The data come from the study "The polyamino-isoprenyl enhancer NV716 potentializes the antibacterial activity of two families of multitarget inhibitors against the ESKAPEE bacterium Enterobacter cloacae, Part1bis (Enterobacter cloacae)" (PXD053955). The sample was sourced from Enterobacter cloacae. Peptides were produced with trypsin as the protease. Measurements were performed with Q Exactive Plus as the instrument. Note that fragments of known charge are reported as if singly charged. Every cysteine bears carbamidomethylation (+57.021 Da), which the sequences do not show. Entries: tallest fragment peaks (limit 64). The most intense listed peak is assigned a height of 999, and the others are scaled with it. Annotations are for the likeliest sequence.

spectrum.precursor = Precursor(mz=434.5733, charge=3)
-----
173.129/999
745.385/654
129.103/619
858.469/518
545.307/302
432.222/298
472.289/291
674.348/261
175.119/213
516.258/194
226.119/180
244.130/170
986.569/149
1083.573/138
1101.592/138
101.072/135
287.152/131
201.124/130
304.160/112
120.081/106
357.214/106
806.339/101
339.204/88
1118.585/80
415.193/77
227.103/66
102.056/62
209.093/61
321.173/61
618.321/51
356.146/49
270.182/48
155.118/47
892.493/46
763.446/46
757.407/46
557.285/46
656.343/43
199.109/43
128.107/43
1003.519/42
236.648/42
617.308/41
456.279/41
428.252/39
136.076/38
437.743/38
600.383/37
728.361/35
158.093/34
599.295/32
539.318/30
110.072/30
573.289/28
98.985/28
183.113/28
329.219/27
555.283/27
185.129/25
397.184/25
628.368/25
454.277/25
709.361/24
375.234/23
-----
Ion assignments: y1 +R 175.119, y2 +E 304.160, y3 +Q 432.222, y4 +L 545.307, y5 +E 674.348, y6 +A 745.385, y7 +L 858.469, y8 +K 986.569, y9 +D 1101.592, b2 +TV 201.124, b6 628.368, b7 +E 757.407, y1-NH3 158.093, y3-NH3 415.193, y5-H2O 656.343, y6-NH3 728.361, y9-H2O 1083.573, b2-H2O 183.113, b5-H2O 539.318, a2 173.129, int LA 185.129, int DK 244.130, int DKL 357.214, int DKLA 428.252, Q immonium 101.072, E immonium 102.056
Putative peptide: TVDKLAELQER (99%)
Modified residues: none | Elemental formula: C55H96N16O20 | Mass error: -0.5 ppm | Bonds covered: 9 of 10 | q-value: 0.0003 | Measured neutral mass: 1300.698 Da | Stretches of unproven order: T1-V2